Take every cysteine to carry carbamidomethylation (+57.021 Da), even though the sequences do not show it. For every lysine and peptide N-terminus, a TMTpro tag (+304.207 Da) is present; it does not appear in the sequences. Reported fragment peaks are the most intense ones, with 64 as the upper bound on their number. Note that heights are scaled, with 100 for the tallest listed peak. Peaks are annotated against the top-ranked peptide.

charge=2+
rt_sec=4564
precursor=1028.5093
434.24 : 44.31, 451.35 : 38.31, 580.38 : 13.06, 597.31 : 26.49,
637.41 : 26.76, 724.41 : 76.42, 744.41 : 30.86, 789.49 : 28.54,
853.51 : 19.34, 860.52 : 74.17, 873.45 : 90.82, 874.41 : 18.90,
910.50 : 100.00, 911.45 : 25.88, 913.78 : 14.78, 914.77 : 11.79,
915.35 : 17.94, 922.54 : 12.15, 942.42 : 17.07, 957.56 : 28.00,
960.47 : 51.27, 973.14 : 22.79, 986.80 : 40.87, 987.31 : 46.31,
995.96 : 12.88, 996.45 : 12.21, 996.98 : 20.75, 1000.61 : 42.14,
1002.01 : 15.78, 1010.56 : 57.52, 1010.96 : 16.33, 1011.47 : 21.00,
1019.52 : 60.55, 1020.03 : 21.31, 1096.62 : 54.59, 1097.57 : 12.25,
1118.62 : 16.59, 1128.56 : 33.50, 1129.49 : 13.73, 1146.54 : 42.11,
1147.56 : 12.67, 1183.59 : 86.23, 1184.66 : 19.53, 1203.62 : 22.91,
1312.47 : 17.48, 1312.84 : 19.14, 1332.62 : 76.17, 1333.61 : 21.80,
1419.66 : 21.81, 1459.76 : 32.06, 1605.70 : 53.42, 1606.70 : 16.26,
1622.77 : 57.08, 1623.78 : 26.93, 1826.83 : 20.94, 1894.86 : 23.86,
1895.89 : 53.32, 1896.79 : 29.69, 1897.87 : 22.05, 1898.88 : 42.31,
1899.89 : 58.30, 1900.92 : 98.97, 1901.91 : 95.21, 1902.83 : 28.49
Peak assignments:
- 451.35: y1
- 580.38: y2
- 637.41: y3
- 724.41: y4
- 853.51: y5
- 910.50: y6
- 1096.62: y7
- 1183.59: y8
- 1312.84: y9
- 1459.76: y10
- 1622.77: y11
- 434.24: b1
- 597.31: b2
- 744.41: b3
- 873.45: b4
- 960.47: b5
- 1146.54: b6
- 1203.62: b7
- 1332.62: b8
- 1419.66: b9
- 1605.70: b11
- 942.42: b5-H2O
- 1128.56: b6-H2O
- 1019.52: parent-H2O^2
- 874.41: b4 13C
- 911.45: y6 13C
- 1097.57: y7 13C
- 1129.49: b6-H2O 13C
- 1147.56: b6 13C
- 1184.66: y8 13C
- 1333.61: b8 13C
- 1606.70: b11 13C
- 1623.78: y11 13C
Ranked matches: {"EYFESWGESGEK": "confident, 99%"}
Molecular formula: C81[13C]14H136N16[15N]4O30
Calculated monoisotopic mass: 2055.0082 Da
Source protein: Lanosterol 14-alpha demethylase (CYP51A1, Q16850)
Position in protein: 187-198
Precursor neutral mass: 2055.004 Da

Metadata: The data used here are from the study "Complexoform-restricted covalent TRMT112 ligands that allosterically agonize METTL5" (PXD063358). The sample was sourced from Homo sapiens. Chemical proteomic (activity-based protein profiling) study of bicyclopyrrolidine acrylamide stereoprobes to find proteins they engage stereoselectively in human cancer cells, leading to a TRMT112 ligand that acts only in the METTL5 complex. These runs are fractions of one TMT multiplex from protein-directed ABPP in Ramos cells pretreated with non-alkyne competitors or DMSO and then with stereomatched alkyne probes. The sample: strain: Ramos; material: cells; extract: streptavidin enrichment of probe-labelled proteins (protein-directed ABPP); method: TMT multiplex, MS3, Orbitrap; multiplexed conditions: DMSO or competitors FWG-1A, FWG-1B, FWG-2A, FWG-2B (50 µM, 3 h) followed by alkyne probes FWG-3A, FWG-3B, FWG-4A, FWG-4B (10 µM, 1 h); fraction: 06. For digestion, trypsin was used. The experiment used CID for fragmentation. Low-resolution MS/MS; allow 0.5 m/z on fragment masses.